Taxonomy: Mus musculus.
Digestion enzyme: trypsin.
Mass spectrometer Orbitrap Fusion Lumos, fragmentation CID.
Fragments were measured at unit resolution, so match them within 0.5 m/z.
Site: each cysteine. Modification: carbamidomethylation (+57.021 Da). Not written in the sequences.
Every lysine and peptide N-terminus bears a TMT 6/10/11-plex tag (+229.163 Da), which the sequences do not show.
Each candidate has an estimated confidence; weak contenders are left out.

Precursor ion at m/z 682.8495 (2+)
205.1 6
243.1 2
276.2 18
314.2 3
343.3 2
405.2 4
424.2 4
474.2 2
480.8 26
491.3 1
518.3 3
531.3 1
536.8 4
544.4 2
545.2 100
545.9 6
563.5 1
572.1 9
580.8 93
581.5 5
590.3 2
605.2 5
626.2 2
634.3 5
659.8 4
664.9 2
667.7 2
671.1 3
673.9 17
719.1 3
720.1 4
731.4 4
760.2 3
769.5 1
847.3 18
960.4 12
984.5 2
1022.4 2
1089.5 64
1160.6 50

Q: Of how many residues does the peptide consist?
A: The peptide is 9 residues long.

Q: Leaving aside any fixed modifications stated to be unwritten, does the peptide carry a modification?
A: No modifications to list.

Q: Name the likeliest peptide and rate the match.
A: LMMNQLEAW (prob. 99%)

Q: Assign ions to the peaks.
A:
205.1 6 y_1
243.1 2 ?
276.2 18 y_2
314.2 3 ?
343.3 2 b_1
405.2 4 y_3
424.2 4 ?
474.2 2 b_2
480.8 26 ?
491.3 1 ?
518.3 3 y_4
531.3 1 ?
536.8 4 ?
544.4 2 ?
545.2 100 ?
545.9 6 ?
563.5 1 ?
572.1 9 ?
580.8 93 ?
581.5 5 ?
590.3 2 ?
605.2 5 b_3
626.2 2 ?
634.3 5 ?
659.8 4 ?
664.9 2 ?
667.7 2 ?
671.1 3 ?
673.9 17 p-H2O 2+
719.1 3 ?
720.1 4 ?
731.4 4 ?
760.2 3 y_6
769.5 1 ?
847.3 18 b_5
960.4 12 b_6
984.5 2 ?
1022.4 2 y_8
1089.5 64 b_7
1160.6 50 b_8

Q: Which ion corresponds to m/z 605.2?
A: It is b_3 at m/z 605.2: the first 3 residues (LMM), charge 1+.

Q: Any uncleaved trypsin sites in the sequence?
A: No site was missed.

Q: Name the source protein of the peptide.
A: Mitochondrial ornithine transporter 1 (Slc25a15, Q9WVD5), residues 293 to 301.